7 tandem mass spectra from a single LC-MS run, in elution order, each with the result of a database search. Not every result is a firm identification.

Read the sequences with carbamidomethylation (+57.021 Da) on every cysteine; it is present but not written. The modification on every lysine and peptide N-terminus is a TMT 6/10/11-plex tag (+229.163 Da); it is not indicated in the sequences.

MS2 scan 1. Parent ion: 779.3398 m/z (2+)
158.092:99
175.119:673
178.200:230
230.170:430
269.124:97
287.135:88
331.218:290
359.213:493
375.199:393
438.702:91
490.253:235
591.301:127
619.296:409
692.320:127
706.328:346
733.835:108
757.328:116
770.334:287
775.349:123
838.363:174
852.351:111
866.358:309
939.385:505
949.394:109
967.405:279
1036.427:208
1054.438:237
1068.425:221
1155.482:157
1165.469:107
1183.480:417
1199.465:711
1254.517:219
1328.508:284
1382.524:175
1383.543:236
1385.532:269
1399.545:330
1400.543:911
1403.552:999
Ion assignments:
| m/z | ion |
|---|---|
| 175.119 | y1 +R |
| 375.199 | y3 +AE |
| 692.320 | y6 +TSE |
| 852.351 | y7 +C |
| 939.385 | y8 +S |
| 1068.425 | y9 +E |
| 1199.465 | y10 +M |
| 359.213 | b1 +E |
| 490.253 | b2 +M |
| 619.296 | b3 +E |
| 706.328 | b4 +S |
| 866.358 | b5 +C |
| 967.405 | b6 +T |
| 1054.438 | b7 +S |
| 1183.480 | b8 +E |
| 1254.517 | b9 +A |
| 158.092 | y1-NH3 |
| 287.135 | y2-NH3 |
| 949.394 | b6-H2O |
| 1036.427 | b7-H2O |
| 1165.469 | b8-H2O |
| 331.218 | a1 |
| 591.301 | a3 |
| 838.363 | a5 |
| 1155.482 | a8 |
| 770.334 | p-H2O^2 |
| 230.170 | whole tag |
Call: EMESCTSEAER (prob. 99%)
Calculated mass: 1556.6650 Da
Explained intensity: 66%
Species: Mus musculus

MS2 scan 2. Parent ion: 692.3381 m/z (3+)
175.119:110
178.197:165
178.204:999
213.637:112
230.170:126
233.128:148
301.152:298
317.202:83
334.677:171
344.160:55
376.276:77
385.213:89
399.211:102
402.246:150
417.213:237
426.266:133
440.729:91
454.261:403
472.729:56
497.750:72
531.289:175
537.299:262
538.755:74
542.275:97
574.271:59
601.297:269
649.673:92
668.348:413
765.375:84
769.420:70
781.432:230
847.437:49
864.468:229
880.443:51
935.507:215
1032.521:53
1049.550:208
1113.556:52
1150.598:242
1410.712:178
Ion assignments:
| m/z | ion |
|---|---|
| 175.119 | y1 +R |
| 402.246 | y3 +VQ |
| 531.289 | y4 +E |
| 668.348 | y5 +H |
| 334.677 | y5^2 |
| 781.432 | y6 +I |
| 1113.556 | y9 +NAM[Oxidation] |
| 317.202 | b1 +S |
| 454.261 | b2 +H |
| 601.297 | b3 +M[Oxidation] |
| 301.152 | b3^2 |
| 538.755 | b7^2 |
| 574.271 | b8^2 +A |
| 864.468 | y7-CH4SO |
| 935.507 | y8-CH4SO |
| 1049.550 | y9-CH4SO |
| 1150.598 | y10-CH4SO |
| 1410.712 | y12-CH4SO |
| 537.299 | b3-CH4SO |
| 472.729 | b6-H2O^2 |
| 426.266 | a2 |
| 230.170 | whole tag |
Call: SHM[Oxidation]PYTNAM[Oxidation]IHEVQR (prob. 99%)
Calculated mass: 2073.9927 Da
Explained intensity: 61%
Species: Mus musculus

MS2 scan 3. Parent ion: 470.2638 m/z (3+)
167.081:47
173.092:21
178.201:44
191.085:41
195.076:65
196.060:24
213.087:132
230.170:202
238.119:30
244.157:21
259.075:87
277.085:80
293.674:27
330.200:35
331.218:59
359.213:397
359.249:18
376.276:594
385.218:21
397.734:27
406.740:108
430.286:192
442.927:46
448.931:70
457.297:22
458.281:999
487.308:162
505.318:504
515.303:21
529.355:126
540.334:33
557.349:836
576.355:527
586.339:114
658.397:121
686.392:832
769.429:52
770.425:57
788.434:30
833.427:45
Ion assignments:
| m/z | ion |
|---|---|
| 376.276 | y1 +K |
| 505.318 | y2 +E |
| 576.355 | y3 +A |
| 359.213 | b1 +E |
| 458.281 | b2 +V |
| 557.349 | b3 +V |
| 686.392 | b4 +E |
| 833.427 | b5 +M[Oxidation] |
| 359.249 | y1-NH3 |
| 487.308 | y2-H2O |
| 244.157 | y2-H2O^2 |
| 788.434 | y5-CH4SO |
| 769.429 | b5-CH4SO |
| 331.218 | a1 |
| 430.286 | a2 |
| 529.355 | a3 |
| 658.397 | a4 |
| 448.931 | p-CH4SO^3 |
| 259.075 | internal EM[Oxidation]-H2O |
| 277.085 | internal EM[Oxidation] |
| 230.170 | whole tag |
Call: EVVEM[Oxidation]AEK (prob. 99%)
Calculated mass: 1407.7685 Da
Explained intensity: 87%
Species: Mus musculus

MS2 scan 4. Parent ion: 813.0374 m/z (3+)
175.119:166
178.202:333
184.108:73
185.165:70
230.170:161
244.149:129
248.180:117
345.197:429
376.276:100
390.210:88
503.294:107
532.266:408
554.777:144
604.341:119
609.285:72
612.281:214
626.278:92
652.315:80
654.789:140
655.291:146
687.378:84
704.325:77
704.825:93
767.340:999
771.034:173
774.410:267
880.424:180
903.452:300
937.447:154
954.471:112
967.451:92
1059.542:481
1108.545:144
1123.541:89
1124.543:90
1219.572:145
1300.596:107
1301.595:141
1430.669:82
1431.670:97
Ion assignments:
| m/z | ion |
|---|---|
| 175.119 | y1 +R |
| 390.210 | y3 +SQ |
| 503.294 | y4 +L |
| 604.341 | y5 +T |
| 967.451 | y8 +ESM[Oxidation] |
| 1123.541 | y10 +GV |
| 687.378 | y6-CH4SO |
| 774.410 | y7-CH4SO |
| 903.452 | y8-CH4SO |
| 1059.542 | y10-CH4SO |
| 1219.572 | y11-CH4SO |
| 230.170 | whole tag |
| 1124.543 | y10 isotope |
Call: NGSYDIGM[Oxidation]ACGVESM[Oxidation]TLSQR (prob. 90%)
Calculated mass: 2436.0922 Da
Explained intensity: 31%
Species: Mus musculus

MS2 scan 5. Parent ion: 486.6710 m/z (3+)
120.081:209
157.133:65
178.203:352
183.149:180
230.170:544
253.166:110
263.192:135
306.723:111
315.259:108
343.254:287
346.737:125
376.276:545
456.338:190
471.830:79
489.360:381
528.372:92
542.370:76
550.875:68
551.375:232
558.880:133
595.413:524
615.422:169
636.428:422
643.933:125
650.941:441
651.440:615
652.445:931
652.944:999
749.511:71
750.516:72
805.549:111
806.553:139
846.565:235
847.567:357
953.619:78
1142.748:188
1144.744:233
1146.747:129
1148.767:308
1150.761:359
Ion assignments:
| m/z | ion |
|---|---|
| 376.276 | y1 +K |
| 489.360 | y2 +L |
| 636.428 | y3 +F |
| 749.511 | y4 +I |
| 846.565 | y5 +P |
| 343.254 | b1 +I |
| 456.338 | b2 +I |
| 306.723 | b3^2 +R |
| 595.413 | b3-NH3 |
| 346.737 | b4-NH3^2 |
| 805.549 | b5-NH3 |
| 315.259 | a1 |
| 120.081 | Imm-F |
| 230.170 | whole tag |
Call: IIRPIFLK (prob. 50%) / LLRPLFIK (prob. 50%)

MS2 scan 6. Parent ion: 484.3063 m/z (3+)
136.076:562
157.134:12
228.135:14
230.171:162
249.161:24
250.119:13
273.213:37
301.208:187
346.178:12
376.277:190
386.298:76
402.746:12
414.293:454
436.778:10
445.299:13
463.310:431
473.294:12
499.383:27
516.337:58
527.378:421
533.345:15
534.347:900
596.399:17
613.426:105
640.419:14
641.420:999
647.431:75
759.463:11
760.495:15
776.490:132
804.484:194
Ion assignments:
| m/z | ion |
|---|---|
| 376.277 | y1 +K |
| 463.310 | y2 +S |
| 534.347 | y3 +A |
| 647.431 | y4 +I |
| 301.208 | b1 +A |
| 414.293 | b2 +I |
| 527.378 | b3 +L |
| 641.420 | b4 +N |
| 804.484 | b5 +Y |
| 445.299 | y2-H2O |
| 516.337 | y3-H2O |
| 273.213 | a1 |
| 386.298 | a2 |
| 499.383 | a3 |
| 613.426 | a4 |
| 776.490 | a5 |
| 228.135 | internal LN |
| 136.076 | Imm-Y |
| 230.171 | whole tag |
Call: AILNYIASK (prob. 99%)
Calculated mass: 1449.8961 Da
Explained intensity: 97%
Species: Mus musculus

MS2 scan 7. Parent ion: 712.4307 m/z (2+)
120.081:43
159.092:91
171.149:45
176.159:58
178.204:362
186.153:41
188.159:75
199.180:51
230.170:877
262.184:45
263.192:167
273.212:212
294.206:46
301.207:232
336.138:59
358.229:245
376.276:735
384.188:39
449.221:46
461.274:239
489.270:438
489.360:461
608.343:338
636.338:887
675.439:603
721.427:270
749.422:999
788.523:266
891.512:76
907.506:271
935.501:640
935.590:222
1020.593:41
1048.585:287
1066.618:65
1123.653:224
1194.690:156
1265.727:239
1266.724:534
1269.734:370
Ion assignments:
| m/z | ion |
|---|---|
| 376.276 | y1 +K |
| 489.360 | y2 +I |
| 675.439 | y3 +W |
| 788.523 | y4 +L |
| 935.590 | y5 +F |
| 1123.653 | y7 +GM |
| 301.207 | b1 +A |
| 358.229 | b2 +G |
| 489.270 | b3 +M |
| 636.338 | b4 +F |
| 749.422 | b5 +L |
| 935.501 | b6 +W |
| 1048.585 | b7 +I |
| 273.212 | a1 |
| 461.274 | a3 |
| 608.343 | a4 |
| 721.427 | a5 |
| 907.506 | a6 |
| 1020.593 | a7 |
| 336.138 | internal GMF |
| 449.221 | internal GMFL |
| 120.081 | Imm-F |
| 159.092 | Imm-W |
| 230.170 | whole tag |
Call: AGMFLWIK (prob. 99%)
Calculated mass: 1422.8463 Da
Explained intensity: 79%
Species: Mus musculus

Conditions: Organism of origin: Mus musculus. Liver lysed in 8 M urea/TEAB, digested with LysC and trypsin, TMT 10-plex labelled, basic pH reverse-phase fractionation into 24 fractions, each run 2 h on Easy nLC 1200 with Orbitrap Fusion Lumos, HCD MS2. Experimental condition: run type: fraction series; material: liver; genotype: Hlcs floxed; time: 24 h fasted; tmt mix: eGFP-injected control and iCre-injected Hlcs liver knockout; fraction: 23. The digestion used trypsin. Measured on Orbitrap Fusion Lumos (HCD).